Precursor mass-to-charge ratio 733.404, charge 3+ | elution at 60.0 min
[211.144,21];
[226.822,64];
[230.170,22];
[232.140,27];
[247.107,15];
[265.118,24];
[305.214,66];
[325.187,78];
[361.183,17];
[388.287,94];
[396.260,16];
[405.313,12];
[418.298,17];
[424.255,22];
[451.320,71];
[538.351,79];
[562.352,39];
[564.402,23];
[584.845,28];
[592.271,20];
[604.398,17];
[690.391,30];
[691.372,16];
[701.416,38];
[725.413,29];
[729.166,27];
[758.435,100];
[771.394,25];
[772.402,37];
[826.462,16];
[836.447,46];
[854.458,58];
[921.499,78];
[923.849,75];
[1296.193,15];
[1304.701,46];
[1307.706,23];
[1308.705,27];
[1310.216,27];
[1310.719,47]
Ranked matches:
1. EYEK[TMTpro]PLNVYGYSK[TMTpro], very strong
Modified residues: a TMTpro tag on K4 and a TMTpro tag on K13 | Residues the ladder does not order: Y2-K4, P5-V8
Labelled peaks:
- a2, 265.118
- cleaved tag, 305.214
- internal PLN, 325.187
- internal PLNV, 424.255
- y1, 451.320
- y2, 538.351
- y12+++, 690.391
- y3, 701.416
- internal YEK[TMTpro], 725.413
- y4, 758.435
- a4, 826.462
- b4-H2O, 836.447
- b4, 854.458
- y5, 921.499

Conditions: Protease used: trypsin. Analysis was carried out on Orbitrap Fusion Lumos.